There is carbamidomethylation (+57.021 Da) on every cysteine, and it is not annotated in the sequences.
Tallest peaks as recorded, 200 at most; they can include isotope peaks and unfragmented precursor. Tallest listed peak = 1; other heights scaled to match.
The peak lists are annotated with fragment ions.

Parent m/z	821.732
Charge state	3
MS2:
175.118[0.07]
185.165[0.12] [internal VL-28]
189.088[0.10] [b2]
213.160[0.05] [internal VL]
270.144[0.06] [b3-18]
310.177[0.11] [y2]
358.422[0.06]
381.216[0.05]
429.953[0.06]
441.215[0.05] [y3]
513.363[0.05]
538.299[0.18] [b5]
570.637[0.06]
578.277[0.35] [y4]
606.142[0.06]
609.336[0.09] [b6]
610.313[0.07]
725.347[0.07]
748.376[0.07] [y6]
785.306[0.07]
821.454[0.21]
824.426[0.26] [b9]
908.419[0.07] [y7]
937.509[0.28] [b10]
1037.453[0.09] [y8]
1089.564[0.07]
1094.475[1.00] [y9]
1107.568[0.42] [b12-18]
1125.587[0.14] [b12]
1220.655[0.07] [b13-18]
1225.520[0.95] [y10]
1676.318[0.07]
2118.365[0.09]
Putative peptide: TSVLHAASGITSIMGECGLHMYK
ID confidence: 99%
Modifications: only the fixed ones; Formula: C105H171N29O33S3; Share of listed intensity explained: 81%; Cleavages seen: 14 of 22; Precursor neutral mass: 2462.174 Da; Order not fixed by the main ion series: T1-S2, V3-H5, A7-G9, T11-S12, G18-L19, Y22-K23

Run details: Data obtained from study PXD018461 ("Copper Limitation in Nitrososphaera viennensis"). Organism: Nitrososphaera viennensis EN76. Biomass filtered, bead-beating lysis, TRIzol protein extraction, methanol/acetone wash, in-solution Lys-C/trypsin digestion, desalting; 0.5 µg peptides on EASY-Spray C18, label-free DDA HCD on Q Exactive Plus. Sample details: strain: EN76; material: cells; treatment: copper limitation (TETA chelator); time: 13 days; extract: TRIzol protein extract. Cleavage enzyme: trypsin. Measurements were performed with Q Exactive Plus as the instrument. Multiply charged fragments may be listed at their singly charged m/z, since the data were charge-deconvoluted.